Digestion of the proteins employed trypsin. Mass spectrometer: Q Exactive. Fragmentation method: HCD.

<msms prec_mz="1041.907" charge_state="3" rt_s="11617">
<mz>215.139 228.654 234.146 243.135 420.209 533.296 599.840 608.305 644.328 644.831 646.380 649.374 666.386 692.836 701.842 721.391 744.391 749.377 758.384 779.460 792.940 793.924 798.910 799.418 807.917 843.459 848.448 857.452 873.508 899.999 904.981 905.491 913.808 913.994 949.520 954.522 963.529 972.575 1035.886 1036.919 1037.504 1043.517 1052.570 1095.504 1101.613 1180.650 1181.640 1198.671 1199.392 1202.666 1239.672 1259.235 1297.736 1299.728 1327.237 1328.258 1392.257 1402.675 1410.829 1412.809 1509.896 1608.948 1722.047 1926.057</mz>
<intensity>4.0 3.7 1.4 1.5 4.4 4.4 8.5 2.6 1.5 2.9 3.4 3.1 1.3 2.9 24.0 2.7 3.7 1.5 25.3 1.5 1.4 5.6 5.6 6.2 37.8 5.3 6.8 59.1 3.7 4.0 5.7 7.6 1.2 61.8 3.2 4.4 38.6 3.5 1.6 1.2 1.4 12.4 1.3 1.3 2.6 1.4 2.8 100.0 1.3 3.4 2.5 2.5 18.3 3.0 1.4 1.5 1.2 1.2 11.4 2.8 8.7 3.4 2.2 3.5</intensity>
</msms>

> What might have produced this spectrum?
EIVEHLSERGHDIVVLVPEVNLLLGESK [almost certain, 99%]

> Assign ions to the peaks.
234.15 is y2, 420.21 is y4, 533.30 is y5, 646.38 is y6, 873.51 is y8, 972.58 is y9, 1101.61 is y10, 1198.67 is y11, 599.84 is y11 2+, 1297.74 is y12, 649.37 is y12 2+, 1410.83 is y13, 1509.90 is y14, 1722.05 is y16, 1327.24 is y24 2+, 243.14 is b2, 608.31 is b5, 721.39 is b6, 644.33 is b11 2+, 1402.68 is b12, 701.84 is b12 2+, 758.38 is b13 2+, 807.92 is b14 2+, 857.45 is b15 2+, 913.99 is b16 2+, 1926.06 is b17, 963.53 is b17 2+, 1239.67 is b22 2+, 1180.65 is y11-H2O, 1181.64 is y11-NH3, 692.84 is b12-H2O 2+, 749.38 is b13-H2O 2+, 798.91 is b14-H2O 2+, 848.45 is b15-H2O 2+, 904.98 is b16-H2O 2+, 954.52 is b17-H2O 2+, 215.14 is a2, 666.39 is PEVNLL internal, 799.42 is b14-H2O 2+ 13C

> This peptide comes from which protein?
UDP-glucuronosyltransferase (Ugt1a6b, K9J7B2), residues 44 to 71.

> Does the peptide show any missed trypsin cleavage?
Yes, 1: after R9.

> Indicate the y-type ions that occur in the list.
y2, y4, y5, y6, y8, y9, y10, y11, y12, y13, y14, y16 and y24.

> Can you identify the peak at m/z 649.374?
The signal at m/z 649.374 corresponds to y12 2+, namely the last 12 residues (VPEVNLLLGESK), charge 2+.